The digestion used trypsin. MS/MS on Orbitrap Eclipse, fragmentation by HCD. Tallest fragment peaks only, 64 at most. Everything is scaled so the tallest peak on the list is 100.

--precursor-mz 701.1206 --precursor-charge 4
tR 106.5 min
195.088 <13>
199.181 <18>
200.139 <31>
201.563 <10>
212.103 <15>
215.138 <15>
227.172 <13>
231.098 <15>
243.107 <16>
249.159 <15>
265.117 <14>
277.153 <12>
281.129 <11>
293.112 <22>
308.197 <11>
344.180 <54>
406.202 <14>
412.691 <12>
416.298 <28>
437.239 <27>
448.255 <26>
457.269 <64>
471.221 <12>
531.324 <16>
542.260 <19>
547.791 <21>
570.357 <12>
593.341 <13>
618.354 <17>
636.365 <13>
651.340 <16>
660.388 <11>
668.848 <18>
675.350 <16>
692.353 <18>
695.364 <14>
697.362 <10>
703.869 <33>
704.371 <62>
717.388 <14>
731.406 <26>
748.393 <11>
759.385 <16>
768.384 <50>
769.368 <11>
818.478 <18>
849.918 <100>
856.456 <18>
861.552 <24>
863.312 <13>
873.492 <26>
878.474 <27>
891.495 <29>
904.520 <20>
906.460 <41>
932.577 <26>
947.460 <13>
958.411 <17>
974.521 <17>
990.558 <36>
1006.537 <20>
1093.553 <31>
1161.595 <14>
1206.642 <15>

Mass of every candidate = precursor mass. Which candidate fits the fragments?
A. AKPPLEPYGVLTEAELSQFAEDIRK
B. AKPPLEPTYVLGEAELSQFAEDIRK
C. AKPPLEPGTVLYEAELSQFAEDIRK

Choice C, AKPPLEPGTVLYEAELSQFAEDIRK.

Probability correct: 99%
What each peak is: 200.139 (b2) | 249.159 (int(LY-CO)) | 265.117 (int(YE-CO)) | 277.153 (int(LY)) | 293.112 (int(YE)) | 308.197 (int(PPL)) | 416.298 (y3) | 437.239 (b9-H2O(2+)) | 531.324 (y4) | 618.354 (b6-H2O) | 636.365 (b6) | 651.340 (y23(4+)) | 695.364 (y12-NH3(2+)) | 703.869 (y12(2+)) | 731.406 (y6) | 759.385 (y13-H2O(2+)) | 768.384 (y13(2+)) | 849.918 (y14(2+)) | 873.492 (b9-H2O) | 878.474 (y7) | 891.495 (b9) | 906.460 (y15(2+)) | 990.558 (b10) | 1006.537 (y8) | 1093.553 (y9) | 1206.642 (y10)